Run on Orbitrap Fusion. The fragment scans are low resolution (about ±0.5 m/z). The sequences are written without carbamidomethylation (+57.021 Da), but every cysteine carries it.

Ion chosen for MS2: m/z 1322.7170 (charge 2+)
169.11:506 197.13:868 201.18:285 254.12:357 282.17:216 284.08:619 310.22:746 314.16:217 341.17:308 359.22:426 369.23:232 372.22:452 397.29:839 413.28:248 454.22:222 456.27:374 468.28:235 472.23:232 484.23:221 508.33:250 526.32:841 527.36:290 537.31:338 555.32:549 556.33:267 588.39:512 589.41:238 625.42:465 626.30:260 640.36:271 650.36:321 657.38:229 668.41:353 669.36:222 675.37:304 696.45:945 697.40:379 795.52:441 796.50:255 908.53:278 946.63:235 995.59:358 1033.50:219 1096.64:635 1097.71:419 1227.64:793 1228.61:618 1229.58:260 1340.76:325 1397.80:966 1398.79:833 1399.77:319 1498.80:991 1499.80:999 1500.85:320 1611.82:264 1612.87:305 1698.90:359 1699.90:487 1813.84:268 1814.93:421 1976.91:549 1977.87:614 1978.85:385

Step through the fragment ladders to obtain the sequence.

Precursor (2+) at m/z 1322.7170: neutral mass 2643.419 Da.

Series: y; read from: C-terminus; start: water plus a proton (19.018):
y2 284.08: +265.06 = possibly H + K/Q (order not shown)
y3 397.29: +113.21 = L/I
y4 526.32: +129.03 = E
y5 625.42: +99.10 = V
y6 696.45: +71.03 = A
y7 795.52: +99.07 = V
y8 908.53: +113.01 = L/I
y9 995.59: +87.06 = S
y10 1096.64: +101.05 = T
y11 1227.64: +131.00 = M
y12 1340.76: +113.12 = L/I
y13 1397.80: +57.04 = G
y14 1498.80: +101.00 = T
y15 1611.82: +113.02 = L/I
y16 1698.90: +87.08 = S
y17 1813.84: +114.94 = D
y18 1976.91: +163.07 = Y
Last y -> MH+ (whole peptide): 667.52 = a gap of unknown composition

b series, N-terminal residue first, counted from a proton (1.007):
b? 359.22: +358.21 = a gap of unknown composition
b? 456.27: +97.05 = P
b? 555.32: +99.05 = V
b? 668.41: +113.09 = L/I
b? 946.63: +278.22 = possibly D + Y, or F + M, or M + M(+15.99) (order not shown)
b? 1033.50: +86.87 = S

These steps get as far as {358.21}PVLYDSLTGLMTSLVAVEL{265.06}, leaving the gaps open. Leu and Ile weigh the same, so both are written L.

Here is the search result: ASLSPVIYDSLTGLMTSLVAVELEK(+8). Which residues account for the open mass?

Gap 358.21 -> ASLS (358.185)
Gap 265.06 -> EK(+8) (265.152)
The peptide's calculated mass is 2643.417 Da.

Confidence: 99%
Peak identities:
mz,ion
1499.80,y14+i
1498.80,y14
1397.80,y13
696.45,y6
526.32,y4
397.29,y3
1398.79,y13+i
1227.64,y11
1096.64,y10
284.08,y2
1228.61,y11+i
1977.87,y18+i
555.32,b6
1976.91,y18
625.42,y5
795.52,y7
359.22,b4
1097.71,y10+i
697.40,y6+i
456.27,b5
1698.90,y16
995.59,y9
254.12,b3-18
668.41,b7
537.31,b6-18
1340.76,y12
650.36,b7-18
341.17,b4-18
1612.87,y15+i
908.53,y8
640.36,a7
1813.84,y17
556.33,b6+i
1611.82,y15
796.50,y7+i
508.33,y4-18
946.63,b9
1033.50,b10